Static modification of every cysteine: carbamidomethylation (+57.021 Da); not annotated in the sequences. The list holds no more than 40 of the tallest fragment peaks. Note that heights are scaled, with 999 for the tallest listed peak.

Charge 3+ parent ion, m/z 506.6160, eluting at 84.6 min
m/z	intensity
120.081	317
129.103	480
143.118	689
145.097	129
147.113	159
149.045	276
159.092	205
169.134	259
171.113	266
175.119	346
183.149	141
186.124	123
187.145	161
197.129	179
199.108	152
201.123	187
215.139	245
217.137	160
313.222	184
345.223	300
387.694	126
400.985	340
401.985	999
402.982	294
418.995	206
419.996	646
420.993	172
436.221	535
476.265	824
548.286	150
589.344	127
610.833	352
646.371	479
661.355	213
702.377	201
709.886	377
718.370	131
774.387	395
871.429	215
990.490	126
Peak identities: 175.119 y1; 187.145 a2; 197.129 b2-H2O; 215.139 b2; 345.223 y3; 476.265 y4; 589.344 y5; 646.371 y6
Call: LTSLLSEQGIMVAR
Conf.: 99%
Matched intensity: 22%
Bonds covered: 6 of 13
Protein: RNA polymerase sigma-54 factor (rpoN, P24255)
Protein's organism: Escherichia coli
Observed mass: 1516.826 Da
Stretches of unproven order: L1-T2, S3-Q8, V12-A13

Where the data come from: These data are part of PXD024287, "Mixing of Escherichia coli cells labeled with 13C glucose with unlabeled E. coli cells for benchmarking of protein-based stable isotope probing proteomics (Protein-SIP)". The sample was prepared from Escherichia coli. Recorded for this sample: strain: K-12; material: cell pellet; medium: M9 minimal medium with glucose. The digest was prepared with trypsin. Tandem mass spectra were obtained on Q Exactive Plus by means of HCD fragmentation.